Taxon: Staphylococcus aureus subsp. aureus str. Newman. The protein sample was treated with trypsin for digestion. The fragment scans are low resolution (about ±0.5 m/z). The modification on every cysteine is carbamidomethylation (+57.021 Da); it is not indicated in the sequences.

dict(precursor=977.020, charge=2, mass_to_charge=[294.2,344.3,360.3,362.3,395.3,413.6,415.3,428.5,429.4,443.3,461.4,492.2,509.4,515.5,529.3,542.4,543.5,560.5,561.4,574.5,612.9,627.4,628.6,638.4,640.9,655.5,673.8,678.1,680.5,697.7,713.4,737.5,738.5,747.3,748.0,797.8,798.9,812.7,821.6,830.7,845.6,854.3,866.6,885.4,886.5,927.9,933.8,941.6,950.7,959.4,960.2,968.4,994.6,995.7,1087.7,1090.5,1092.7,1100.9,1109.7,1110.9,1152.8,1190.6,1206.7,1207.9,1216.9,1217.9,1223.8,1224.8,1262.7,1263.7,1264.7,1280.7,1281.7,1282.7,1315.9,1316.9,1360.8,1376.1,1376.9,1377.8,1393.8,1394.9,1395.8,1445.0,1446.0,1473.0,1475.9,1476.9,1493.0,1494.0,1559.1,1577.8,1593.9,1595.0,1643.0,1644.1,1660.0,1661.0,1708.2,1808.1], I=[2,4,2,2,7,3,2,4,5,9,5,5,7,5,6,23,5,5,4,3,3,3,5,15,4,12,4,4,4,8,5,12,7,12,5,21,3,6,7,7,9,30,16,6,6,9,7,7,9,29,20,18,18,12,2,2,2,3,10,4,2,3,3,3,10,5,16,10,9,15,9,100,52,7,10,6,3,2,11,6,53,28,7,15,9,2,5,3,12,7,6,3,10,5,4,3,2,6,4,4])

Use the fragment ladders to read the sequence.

Precursor record: m/z 977.020 | charge 2+ | neutral mass 1952.025 Da.

From a start of water plus a proton (19.018), the y ions read from the C-terminal end:
y2 294.2: +275.2 = possibly C(+57.02) + D, or F + K/Q, or K/Q + M(+15.99)
y3 395.3: +101.1 = T
y4 509.4: +114.1 = N
y5 638.4: +129.0 = E
y6 737.5: +99.1 = V
y7 866.6: +129.1 = E
y8 994.6: +128.0 = K/Q
y9 1109.7: +115.1 = D
y10 1223.8: +114.1 = N
y11 1280.7: +56.9 = G
y12 1393.8: +113.1 = L/I
y13 1493.0: +99.2 = V
y14 1593.9: +100.9 = T
End of the y ladder to MH+: 359.1 = a stretch of undetermined residues

The b series is read from the N-terminus and starts from a proton (1.007):
b? 360.3: +359.3 = a stretch of undetermined residues
b? 461.4: +101.1 = T
b? 560.5: +99.1 = V
b? 1087.7: +527.2 = a stretch of undetermined residues
b? 1216.9: +129.2 = E
b? 1315.9: +99.0 = V
b? 1445.0: +129.1 = E
b? 1559.1: +114.1 = N
b? 1660.0: +100.9 = T
MH+ minus water minus the last b ion: 275.0 = possibly C(+57.02) + D, or F + K/Q, or K/Q + M(+15.99)

Reading, N- to C-terminus: [359.3 Da]TVLGND(K/Q)EVENT[275.2 Da] (unresolved stretches are given as masses). L = Leu or Ile.

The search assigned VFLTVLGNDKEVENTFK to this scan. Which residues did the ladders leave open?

359.3: VFL, 359.221 by calculation
275.2: FK, 275.163 by calculation
Peptide mass: 1952.025 Da (calculated).

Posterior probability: 99%
Assignments: 294.2 -> y2, 360.3 -> b3, 395.3 -> y3, 443.3 -> b4-H2O, 461.4 -> b4, 509.4 -> y4, 542.4 -> b5-H2O, 560.5 -> b5, 638.4 -> y5, 640.9 -> y11^2, 655.5 -> b6-H2O, 697.7 -> y12^2, 737.5 -> y6, 738.5 -> y6 iso1, 747.3 -> y13^2, 797.8 -> y14^2, 854.3 -> y15^2, 866.6 -> y7, 927.9 -> y16^2, 941.6 -> b9-H2O, 968.4 -> precursor-H2O^2, 994.6 -> y8, 995.7 -> y8 iso1, 1087.7 -> b10, 1092.7 -> y9-NH3, 1109.7 -> y9, 1110.9 -> y9 iso1, 1206.7 -> y10-NH3, 1207.9 -> y10-NH3 iso1, 1216.9 -> b11, 1217.9 -> b11 iso1, 1223.8 -> y10, 1224.8 -> y10 iso1, 1262.7 -> y11-H2O, 1263.7 -> y11-NH3, 1264.7 -> y11-NH3 iso1, 1280.7 -> y11, 1281.7 -> y11 iso1, 1315.9 -> b12, 1316.9 -> b12 iso1, 1376.9 -> y12-NH3, 1377.8 -> y12-NH3 iso1, 1393.8 -> y12, 1394.9 -> y12 iso1, 1445.0 -> b13, 1446.0 -> b13 iso1, 1475.9 -> y13-NH3, 1476.9 -> y13-NH3 iso1, 1493.0 -> y13, 1494.0 -> y13 iso1, 1559.1 -> b14, 1593.9 -> y14, 1595.0 -> y14 iso1, 1643.0 -> b15-NH3, 1644.1 -> b15-NH3 iso1, 1660.0 -> b15